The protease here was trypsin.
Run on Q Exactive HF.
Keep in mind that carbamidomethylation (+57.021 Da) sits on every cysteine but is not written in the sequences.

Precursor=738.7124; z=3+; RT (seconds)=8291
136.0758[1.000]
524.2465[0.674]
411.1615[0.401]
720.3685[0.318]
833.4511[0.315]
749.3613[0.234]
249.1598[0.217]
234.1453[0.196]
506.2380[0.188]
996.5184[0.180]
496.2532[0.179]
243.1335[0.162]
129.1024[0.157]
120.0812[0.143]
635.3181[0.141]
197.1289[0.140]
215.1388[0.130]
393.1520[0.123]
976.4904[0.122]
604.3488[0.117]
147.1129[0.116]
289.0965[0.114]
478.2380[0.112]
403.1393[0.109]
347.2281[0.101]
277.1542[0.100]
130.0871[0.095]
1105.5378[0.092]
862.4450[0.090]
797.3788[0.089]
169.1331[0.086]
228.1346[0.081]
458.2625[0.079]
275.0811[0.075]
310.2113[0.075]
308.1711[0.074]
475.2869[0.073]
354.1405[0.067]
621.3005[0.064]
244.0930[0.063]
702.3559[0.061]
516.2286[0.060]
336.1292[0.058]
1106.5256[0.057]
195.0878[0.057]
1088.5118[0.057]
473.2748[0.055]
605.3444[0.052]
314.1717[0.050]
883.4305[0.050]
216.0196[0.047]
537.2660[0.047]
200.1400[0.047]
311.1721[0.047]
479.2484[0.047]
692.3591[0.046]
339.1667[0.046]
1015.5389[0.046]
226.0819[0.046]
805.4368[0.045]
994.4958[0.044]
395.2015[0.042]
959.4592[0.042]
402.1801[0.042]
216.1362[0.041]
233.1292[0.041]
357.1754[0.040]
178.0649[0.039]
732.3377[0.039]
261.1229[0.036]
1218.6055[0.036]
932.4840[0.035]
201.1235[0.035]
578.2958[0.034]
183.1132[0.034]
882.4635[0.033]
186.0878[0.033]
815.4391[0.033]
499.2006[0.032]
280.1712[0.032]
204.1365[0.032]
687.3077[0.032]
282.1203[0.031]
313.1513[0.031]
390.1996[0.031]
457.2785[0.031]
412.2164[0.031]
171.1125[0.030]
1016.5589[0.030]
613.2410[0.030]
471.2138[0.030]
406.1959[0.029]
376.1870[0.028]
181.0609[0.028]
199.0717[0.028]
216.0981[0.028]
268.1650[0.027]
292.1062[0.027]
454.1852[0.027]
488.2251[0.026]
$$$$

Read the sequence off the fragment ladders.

Since the precursor at m/z 738.7124 has charge 3+, its neutral mass is 2213.115 Da.

y series, C-terminal residue first, counted from water plus a proton (19.018):
y1 147.1129: +128.0951 = K
y2 234.1453: +87.0324 = S
y3 347.2281: +113.0828 = L/I
y4 475.2869: +128.0588 = Q
y5 635.3181: +160.0312 = C(+57.02)
y6 749.3613: +114.0432 = N
y7 862.4450: +113.0837 = L/I
y8 976.4904: +114.0454 = N
y9 1105.5378: +129.0474 = E
y10 1218.6055: +113.0677 = L/I
The gap from the last y ion to the whole peptide (MH+) is 995.52, which corresponds to a stretch of undetermined residues

b series, N-terminal end first, starting from the mass of a proton (1.007):
b 354.1405: +353.1332 = a stretch of undetermined residues
b 411.1615: +57.0210 = G
b 524.2465: +113.0850 = L/I
b 621.3005: +97.0540 = P
b 720.3685: +99.0680 = V
b 833.4511: +113.0826 = L/I
b 996.5184: +163.0673 = Y

That gives <gap 353.1332>GLPVLYLENLNCQLSK; these steps do not settle the rest. Leu and Ile weigh the same, so both are written L.

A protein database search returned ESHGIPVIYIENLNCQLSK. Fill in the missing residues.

Gap 353.1332 -> ESH (353.134)
The peptide's calculated mass is 2213.115 Da.

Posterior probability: 99%
Annotated peaks:
immonium Y: 136.08
b5: 524.25
b4: 411.16
b7: 720.37
b8: 833.45
y6: 749.36
internal-IY-CO: 249.16
y2: 234.15
b5-H2O: 506.24
b9: 996.52
a5: 496.25
internal-IE: 243.13
y1-H2O: 129.10
y5: 635.32
internal-PV: 197.13
internal-IE-CO: 215.14
b4-H2O: 393.15
y8: 976.49
y1: 147.11
internal-CQ: 289.10
internal-NCQ: 403.14
y3: 347.23
internal-IY: 277.15
y1-NH3: 130.09
y9: 1105.54
y7: 862.45
internal-PV-CO: 169.13
internal-NL: 228.13
y4-NH3: 458.26
internal-NC: 275.08
internal-IPV: 310.21
internal-HGI: 308.17
y4: 475.29
b3: 354.14
b6: 621.30
internal-EN: 244.09
b7-H2O: 702.36
b3-H2O: 336.13
internal-HG: 195.09
y9-NH3: 1088.51
internal-PVIY: 473.27
internal-NL-CO: 200.14
internal-IEN-H2O: 339.17
internal-EN-H2O: 226.08
internal-SHGI: 395.20
y8-NH3: 959.46
internal-CQL: 402.18
y2-H2O: 216.14
internal-IEN: 357.18
y6-NH3: 732.34
y10: 1218.61
internal-LS: 201.12
internal-LS-H2O: 183.11
b8-H2O: 815.44
internal-SHG: 282.12
y4-H2O: 457.28
internal-GI: 171.11
internal-YIE: 406.20
b2-H2O: 199.07
internal-EN-CO: 216.10
internal-GIP: 268.17